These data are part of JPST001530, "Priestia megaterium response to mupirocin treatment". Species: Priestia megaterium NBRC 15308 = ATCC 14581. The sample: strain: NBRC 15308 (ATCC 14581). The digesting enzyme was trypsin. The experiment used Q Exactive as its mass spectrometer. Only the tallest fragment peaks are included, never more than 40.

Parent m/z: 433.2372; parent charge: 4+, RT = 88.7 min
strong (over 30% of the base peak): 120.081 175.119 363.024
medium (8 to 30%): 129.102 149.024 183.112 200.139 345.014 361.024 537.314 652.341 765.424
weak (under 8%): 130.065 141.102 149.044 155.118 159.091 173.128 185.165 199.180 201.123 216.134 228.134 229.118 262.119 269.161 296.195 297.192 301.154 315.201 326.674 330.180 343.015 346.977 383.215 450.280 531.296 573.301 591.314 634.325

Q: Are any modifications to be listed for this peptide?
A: None.

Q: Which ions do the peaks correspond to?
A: y1 +R = 175.119, y3 +FK = 450.280, y4 +S = 537.314, y4(2+) = 269.161, y5 +D = 652.341, y5(2+) = 326.674, y6 +L = 765.424, y6(2+) = 383.215, b2 +SK = 216.134, b3 +V = 315.201, b5 +EF = 591.314, y5-18 = 634.325, b3-18 = 297.192, b5-18 = 573.301, internal-NI-28 = 200.139, internal-VE-28 = 201.123, internal-NI = 228.134, internal-VE = 229.118, internal-FN = 262.119, imm. F = 120.081

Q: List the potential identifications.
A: {"SKVEFFNILDSFKR": "secure, 99%"}

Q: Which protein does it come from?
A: Glycosyl transferases group 1 family protein (BG04_3406, A0A0B6AVE4), residues 528 to 541.

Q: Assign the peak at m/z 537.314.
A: m/z 537.314 represents y4, namely the last 4 residues (SFKR), charge 1+.

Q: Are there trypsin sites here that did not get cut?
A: The count is 2, after K2 and K13.

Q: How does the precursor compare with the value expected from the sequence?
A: That is an error of -0.1 ppm, since the calculated m/z is 433.2373.